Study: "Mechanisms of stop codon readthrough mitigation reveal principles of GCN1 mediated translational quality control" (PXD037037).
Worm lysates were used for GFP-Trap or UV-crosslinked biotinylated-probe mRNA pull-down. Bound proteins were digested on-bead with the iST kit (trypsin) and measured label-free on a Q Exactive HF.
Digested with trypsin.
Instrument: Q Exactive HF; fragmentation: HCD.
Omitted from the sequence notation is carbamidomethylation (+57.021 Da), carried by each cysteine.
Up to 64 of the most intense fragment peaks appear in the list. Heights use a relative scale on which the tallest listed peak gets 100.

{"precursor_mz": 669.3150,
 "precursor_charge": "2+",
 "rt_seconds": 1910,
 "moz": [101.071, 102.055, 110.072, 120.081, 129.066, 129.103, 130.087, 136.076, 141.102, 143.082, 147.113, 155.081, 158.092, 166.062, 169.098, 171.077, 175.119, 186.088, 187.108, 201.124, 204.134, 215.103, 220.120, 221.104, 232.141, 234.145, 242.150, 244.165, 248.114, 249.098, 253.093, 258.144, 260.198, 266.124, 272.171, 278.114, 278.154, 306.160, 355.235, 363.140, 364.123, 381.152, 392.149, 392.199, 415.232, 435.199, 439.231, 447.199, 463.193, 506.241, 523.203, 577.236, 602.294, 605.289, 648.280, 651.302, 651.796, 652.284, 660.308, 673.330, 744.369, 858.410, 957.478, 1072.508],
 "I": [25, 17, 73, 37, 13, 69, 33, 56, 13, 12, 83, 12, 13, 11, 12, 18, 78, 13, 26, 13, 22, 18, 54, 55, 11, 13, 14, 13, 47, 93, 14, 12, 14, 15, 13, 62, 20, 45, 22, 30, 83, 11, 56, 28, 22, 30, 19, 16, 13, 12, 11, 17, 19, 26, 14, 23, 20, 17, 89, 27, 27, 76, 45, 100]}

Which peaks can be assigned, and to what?
a1 = 101.07, immonium H = 110.07, immonium Y = 136.08, AA internal = 143.08, y1-NH3 = 158.09, y1 = 175.12, NA internal = 186.09, DV-CO internal = 187.11, DV internal = 215.10, b2-H2O = 248.11, b2-NH3 = 249.10, HD internal = 253.09, b2 = 266.12, b3-H2O = 363.14, b3-NH3 = 364.12, b3 = 381.15, y3 = 439.23, b4-NH3 = 463.19, b5-NH3 = 577.24, y4 = 602.29, y10^2 = 605.29, b6-NH3 = 648.28, precursor-H2O^2 = 660.31, y5 = 673.33, y6 = 744.37, y7 = 858.41, y8 = 957.48, y9 = 1072.51

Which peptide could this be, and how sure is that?
* QHDVNAAYYTR (confidence 99%)

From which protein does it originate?
Myosin IA (hum-5, G5ECZ0, Caenorhabditis elegans), residues 337 to 347.

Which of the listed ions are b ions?
b2 and b3.